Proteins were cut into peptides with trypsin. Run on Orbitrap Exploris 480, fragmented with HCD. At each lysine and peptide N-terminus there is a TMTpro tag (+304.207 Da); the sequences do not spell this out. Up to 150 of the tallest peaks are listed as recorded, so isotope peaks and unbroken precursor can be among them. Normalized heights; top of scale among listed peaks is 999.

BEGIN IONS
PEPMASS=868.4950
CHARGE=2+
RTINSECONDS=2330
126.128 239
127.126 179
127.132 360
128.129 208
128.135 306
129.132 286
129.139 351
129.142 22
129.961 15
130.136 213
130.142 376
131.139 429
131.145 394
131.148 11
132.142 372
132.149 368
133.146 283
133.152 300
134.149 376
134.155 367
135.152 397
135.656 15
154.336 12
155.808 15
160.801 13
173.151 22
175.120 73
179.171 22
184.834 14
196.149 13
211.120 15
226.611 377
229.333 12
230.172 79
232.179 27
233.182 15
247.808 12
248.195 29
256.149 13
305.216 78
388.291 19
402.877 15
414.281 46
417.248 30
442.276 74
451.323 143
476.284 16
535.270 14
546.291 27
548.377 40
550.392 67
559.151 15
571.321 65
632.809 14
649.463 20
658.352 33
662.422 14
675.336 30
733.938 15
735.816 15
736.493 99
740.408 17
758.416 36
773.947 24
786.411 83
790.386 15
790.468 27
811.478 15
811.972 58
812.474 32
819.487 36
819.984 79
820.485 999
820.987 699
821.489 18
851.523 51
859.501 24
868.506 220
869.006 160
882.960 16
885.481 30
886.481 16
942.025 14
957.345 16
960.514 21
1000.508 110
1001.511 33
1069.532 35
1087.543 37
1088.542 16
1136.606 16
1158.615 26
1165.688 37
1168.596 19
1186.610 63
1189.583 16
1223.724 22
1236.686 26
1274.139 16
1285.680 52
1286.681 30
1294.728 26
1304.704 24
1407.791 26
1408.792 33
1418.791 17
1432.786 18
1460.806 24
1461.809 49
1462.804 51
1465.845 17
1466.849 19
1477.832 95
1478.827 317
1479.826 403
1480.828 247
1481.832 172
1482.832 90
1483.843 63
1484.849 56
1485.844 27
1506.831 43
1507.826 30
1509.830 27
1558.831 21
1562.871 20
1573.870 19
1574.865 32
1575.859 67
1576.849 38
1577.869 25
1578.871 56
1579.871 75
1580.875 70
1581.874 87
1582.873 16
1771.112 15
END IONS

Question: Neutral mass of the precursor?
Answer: In daltons, 1734.975, from (m/z − 1.00728) × 2.

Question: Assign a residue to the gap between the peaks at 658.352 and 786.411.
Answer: A difference of 128.059 is observed; it matches glutamine (Q), residue mass 128.059.

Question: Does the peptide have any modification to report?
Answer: No, nothing to report.

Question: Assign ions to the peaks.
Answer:
| m/z | ion |
|---|---|
| 131.139 | reporter ion |
| 135.152 | reporter ion |
| 131.145 | reporter ion |
| 134.149 | reporter ion |
| 130.142 | reporter ion |
| 132.142 | reporter ion |
| 132.149 | reporter ion |
| 134.155 | reporter ion |
| 127.132 | reporter ion |
| 129.139 | reporter ion |
| 128.135 | reporter ion |
| 133.152 | reporter ion |
| 129.132 | reporter ion |
| 133.146 | reporter ion |
| 126.128 | reporter ion |
| 868.506 | precursor 2+ |
| 130.136 | reporter ion |
| 128.129 | reporter ion |
| 127.126 | reporter ion |
| 869.006 | precursor 2+ iso1 |
| 451.323 | y1 |
| 1000.508 | b6 |
| 736.493 | y4 |
| 786.411 | b4 |
| 305.216 | intact tag |
| 442.276 | b1 |
| 550.392 | y2 |
| 571.321 | b2 |
| 1186.610 | b8 |
| 1285.680 | b9 |
| 851.523 | y5 |
| 414.281 | a1 |
| 1087.543 | b7 |
| 1165.688 | y8 |
| 758.416 | a4 |
| 1069.532 | b7-H2O |
| 658.352 | b3 |
| 1001.511 | b6 iso1 |
| 885.481 | b5 |
| 1286.681 | b9 iso1 |
| 1158.615 | a8 |
| 1294.728 | y9 |
| 859.501 | precursor-H2O 2+ |
| 129.142 | reporter ion |
| 649.463 | y3 |
| 1168.596 | b8-H2O |
| 886.481 | b5 iso1 |
| 1088.542 | b7 iso1 |
| 535.270 | b7-H2O 2+ |
| 131.148 | reporter ion |

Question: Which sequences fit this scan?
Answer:
* HESQVDSVVK, 90%

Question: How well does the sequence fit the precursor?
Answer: -0.4 ppm, based on a calculated m/z of 868.4953.

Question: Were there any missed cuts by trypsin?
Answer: No missed sites.

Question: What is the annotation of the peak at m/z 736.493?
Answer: mz=736.493; ion=y4; description=the last 4 residues (SVVK), charge 1+

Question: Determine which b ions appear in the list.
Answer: b1, b2, b3, b4, b5, b6, b7, b8 and b9.